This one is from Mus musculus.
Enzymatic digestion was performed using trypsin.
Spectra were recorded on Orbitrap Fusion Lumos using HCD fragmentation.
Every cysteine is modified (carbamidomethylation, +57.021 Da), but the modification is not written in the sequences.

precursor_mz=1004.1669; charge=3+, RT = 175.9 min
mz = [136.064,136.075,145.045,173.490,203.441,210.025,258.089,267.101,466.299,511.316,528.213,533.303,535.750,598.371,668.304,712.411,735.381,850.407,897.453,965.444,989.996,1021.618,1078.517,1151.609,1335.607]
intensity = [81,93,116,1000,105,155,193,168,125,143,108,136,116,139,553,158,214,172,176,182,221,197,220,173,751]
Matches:
1. LGTLVTTYVDAINSGAVPCLDDAMTSVAR	toss-up, 60%
2. something else	toss-up, 40%
What each peak is: y(5) = 533.303; y(7) = 735.381; y(8) = 850.407; y(10) = 1078.517; y(12) = 1335.607; y(12)²⁺ = 668.304; b(5)-H2O = 466.299; internal PC = 258.089; immonium Y = 136.075